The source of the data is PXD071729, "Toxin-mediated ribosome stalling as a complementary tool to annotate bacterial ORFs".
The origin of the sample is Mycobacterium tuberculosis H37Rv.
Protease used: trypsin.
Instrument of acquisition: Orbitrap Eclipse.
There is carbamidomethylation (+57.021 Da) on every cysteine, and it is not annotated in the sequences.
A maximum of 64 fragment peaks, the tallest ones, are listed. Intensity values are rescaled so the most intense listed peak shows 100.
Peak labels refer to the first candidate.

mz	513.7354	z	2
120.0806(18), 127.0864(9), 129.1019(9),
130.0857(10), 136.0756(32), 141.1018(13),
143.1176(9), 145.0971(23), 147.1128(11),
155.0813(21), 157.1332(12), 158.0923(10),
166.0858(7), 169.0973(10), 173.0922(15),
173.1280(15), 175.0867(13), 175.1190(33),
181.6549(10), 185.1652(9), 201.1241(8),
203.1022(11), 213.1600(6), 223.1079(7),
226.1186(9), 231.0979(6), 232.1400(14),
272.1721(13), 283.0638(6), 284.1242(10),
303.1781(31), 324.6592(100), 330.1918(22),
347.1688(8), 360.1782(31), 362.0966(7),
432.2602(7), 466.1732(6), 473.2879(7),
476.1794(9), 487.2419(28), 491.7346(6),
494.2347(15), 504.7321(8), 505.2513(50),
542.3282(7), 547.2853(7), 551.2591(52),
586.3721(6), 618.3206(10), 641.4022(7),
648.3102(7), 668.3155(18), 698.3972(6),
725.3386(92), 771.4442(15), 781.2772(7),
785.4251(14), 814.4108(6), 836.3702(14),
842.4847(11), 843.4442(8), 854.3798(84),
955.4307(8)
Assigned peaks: y1 at 175.12, y2 at 232.14, y3 at 303.18, y4 at 505.25, y5 at 668.32, y6 at 725.34, y7 at 854.38, y8 at 955.43, b2 at 173.09, y1-NH3 at 158.09, y4-H2O at 487.24, y7-H2O at 836.37, b2-H2O at 155.08, b3-H2O at 284.12, a2 at 145.10, parent-H2O++ at 504.73, TE-CO internal at 203.10, TE internal at 231.10, imm. Y at 136.08
Rank 1: ATEGYW(ox)AGR
Confidence: 90%
PTMs: oxidation on W6
Chemical formula: C45H63N13O15
Matched intensity: 47%
Cleavages seen: 8 of 8
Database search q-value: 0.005
Protein: 5-methyltetrahydropteroyltriglutamate--homocysteine methyltransferase (metE, P9WK07)
Position in protein: 29-37